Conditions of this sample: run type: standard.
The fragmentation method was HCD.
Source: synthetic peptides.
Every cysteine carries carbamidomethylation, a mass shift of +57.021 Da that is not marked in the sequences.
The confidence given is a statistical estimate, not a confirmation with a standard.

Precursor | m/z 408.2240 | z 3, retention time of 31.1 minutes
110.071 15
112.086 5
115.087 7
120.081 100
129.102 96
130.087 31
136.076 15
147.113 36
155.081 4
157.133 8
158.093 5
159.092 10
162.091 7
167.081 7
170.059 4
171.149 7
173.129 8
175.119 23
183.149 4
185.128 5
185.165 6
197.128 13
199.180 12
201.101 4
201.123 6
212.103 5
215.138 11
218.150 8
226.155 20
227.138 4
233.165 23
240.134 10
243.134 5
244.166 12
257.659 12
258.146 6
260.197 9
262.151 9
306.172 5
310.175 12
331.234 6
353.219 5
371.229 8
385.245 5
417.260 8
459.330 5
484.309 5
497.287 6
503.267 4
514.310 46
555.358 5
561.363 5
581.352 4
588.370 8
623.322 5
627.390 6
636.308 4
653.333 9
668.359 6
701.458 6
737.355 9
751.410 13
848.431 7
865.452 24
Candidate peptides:
1. LFPNGLRDYK (0.90)
Mods: none; Calculated monoisotopic mass: 1221.6506 Da; Precursor error: -0.4 ppm; Matched intensity: 46%; Backbone bonds with an ion: 4 of 9; Order not shown by the fragments: L1-P3, G5-D8
Fragment assignments: 112.086 -> Imm-R-NH3, 120.081 -> Imm-F, 129.102 -> y1-H2O, 130.087 -> y1-NH3, 136.076 -> Imm-Y, 147.113 -> y1, 233.165 -> a2, 310.175 -> y2, 653.333 -> int PNGLRD, 751.410 -> y6, 848.431 -> y7-NH3, 865.452 -> y7